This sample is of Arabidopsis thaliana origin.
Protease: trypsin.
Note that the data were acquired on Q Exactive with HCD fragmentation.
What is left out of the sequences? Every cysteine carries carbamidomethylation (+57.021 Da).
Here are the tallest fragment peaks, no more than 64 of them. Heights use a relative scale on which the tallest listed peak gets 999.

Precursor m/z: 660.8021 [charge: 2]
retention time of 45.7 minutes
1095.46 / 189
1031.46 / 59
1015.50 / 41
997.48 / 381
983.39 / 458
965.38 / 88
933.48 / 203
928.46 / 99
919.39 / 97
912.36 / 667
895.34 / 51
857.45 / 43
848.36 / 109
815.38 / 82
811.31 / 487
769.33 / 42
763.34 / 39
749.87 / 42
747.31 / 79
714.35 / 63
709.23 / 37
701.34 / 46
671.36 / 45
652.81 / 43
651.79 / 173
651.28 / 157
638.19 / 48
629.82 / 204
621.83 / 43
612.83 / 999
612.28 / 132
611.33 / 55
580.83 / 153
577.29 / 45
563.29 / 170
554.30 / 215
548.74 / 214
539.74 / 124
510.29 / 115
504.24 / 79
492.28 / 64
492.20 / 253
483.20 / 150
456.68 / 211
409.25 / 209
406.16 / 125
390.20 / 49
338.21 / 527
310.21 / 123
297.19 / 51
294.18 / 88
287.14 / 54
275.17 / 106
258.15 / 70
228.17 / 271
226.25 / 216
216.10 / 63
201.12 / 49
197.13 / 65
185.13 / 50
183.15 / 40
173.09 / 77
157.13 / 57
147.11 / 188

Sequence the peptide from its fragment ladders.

Neutral precursor mass: 1319.590 Da, from m/z 660.8021 at charge 2+.

y fragments, read from the C-terminus, starting with one water and one proton (19.018):
y1 147.11: +128.09 = K
y2 275.17: +128.06 = Q
y3 390.20: +115.03 = D
y4 504.24: +114.04 = N
y5 651.28: +147.04 = M(+15.99)
y6 811.31: +160.03 = C(+57.02)
y7 912.36: +101.05 = T
y8 983.39: +71.03 = A
Going from the last y ion to the whole peptide (MH+): 337.21 = a stretch of undetermined residues

b-ion series, N-terminus onward, starting at 1.007 (a proton):
b? 338.21: +337.20 = a stretch of undetermined residues
b? 409.25: +71.04 = A
b? 510.29: +101.04 = T

These singly charged ions give only part of the sequence: <337.20>ATCM(+15.99)NDQK.

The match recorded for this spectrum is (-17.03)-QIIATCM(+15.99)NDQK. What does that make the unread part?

- (-17.03)-QII: calculated 337.200, observed 337.20
The whole peptide comes to 1319.585 Da, against 1319.590 measured.

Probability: 0.99
Ions assigned: 912.36 = y(7); 338.21 = b(3); 811.31 = y(6); 983.39 = y(8); 492.20 = y(8)^2; 548.74 = y(9)^2; 456.68 = y(7)^2; 409.25 = b(4); 147.11 = y(1); 651.79 = precursor-H2O^2; 651.28 = y(5); 483.20 = y(8)-H2O^2; 406.16 = y(6)^2; 539.74 = y(9)-H2O^2; 310.21 = a(3); 510.29 = b(5); 848.36 = y(7)-CH4SO; 275.17 = y(2); 919.39 = y(8)-CH4SO; 965.38 = y(8)-H2O; 504.24 = y(4); 747.31 = y(6)-CH4SO; 173.09 = AT internal; 258.15 = y(2)-NH3; 197.13 = a(2); 492.28 = b(5)-H2O; 157.13 = IA-CO internal; 895.34 = y(7)-NH3; 185.13 = IA internal; 390.20 = y(3)